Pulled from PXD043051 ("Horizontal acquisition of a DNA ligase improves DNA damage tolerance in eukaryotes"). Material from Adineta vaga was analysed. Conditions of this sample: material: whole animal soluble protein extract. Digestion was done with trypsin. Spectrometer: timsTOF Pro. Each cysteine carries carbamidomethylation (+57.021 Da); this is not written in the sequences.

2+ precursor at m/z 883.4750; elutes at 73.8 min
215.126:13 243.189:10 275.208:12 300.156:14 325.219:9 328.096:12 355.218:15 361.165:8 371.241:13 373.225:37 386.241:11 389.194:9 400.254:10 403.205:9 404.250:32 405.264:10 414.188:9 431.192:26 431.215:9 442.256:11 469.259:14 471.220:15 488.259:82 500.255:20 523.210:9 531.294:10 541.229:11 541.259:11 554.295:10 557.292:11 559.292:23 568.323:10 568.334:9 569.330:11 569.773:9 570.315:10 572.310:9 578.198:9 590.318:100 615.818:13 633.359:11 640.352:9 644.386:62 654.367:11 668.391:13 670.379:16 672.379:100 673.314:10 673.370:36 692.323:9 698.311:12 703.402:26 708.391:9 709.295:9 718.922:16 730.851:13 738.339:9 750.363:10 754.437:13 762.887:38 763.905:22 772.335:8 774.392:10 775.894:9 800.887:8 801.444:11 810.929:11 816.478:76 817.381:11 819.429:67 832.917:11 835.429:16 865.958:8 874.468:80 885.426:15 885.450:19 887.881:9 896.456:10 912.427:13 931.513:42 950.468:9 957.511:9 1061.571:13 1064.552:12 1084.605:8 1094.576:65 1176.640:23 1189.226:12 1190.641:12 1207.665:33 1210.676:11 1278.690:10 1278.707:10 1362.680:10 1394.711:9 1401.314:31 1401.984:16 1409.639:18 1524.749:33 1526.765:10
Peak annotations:
y2	275.208
y3	404.250
y5	590.318
y6	703.402
y7	816.478
y8	931.513
y9	1094.576
y10	1207.665
y11	1278.690
y13	1524.749
y13(2+)	762.887
y14(2+)	819.429
b3	373.225
b4	488.259
b5	559.292
b6	672.379
b7	835.429
b8	950.468
b10	1176.640
b12	1362.680
y3-H2O	386.241
y5-H2O	572.310
y10-NH3	1190.641
y14-NH3(2+)	810.929
b3-H2O	355.218
b4-NH3	471.220
b6-H2O	654.367
a5	531.294
a6	644.386
p-H2O(2+)	874.468
DAI internal	300.156
ID: KIMDAIYDLLGEEKK (99%)
Modifications: none; Precursor mass error: +1.3 ppm; Intensity explained: 57%; Bond coverage: 12 of 14; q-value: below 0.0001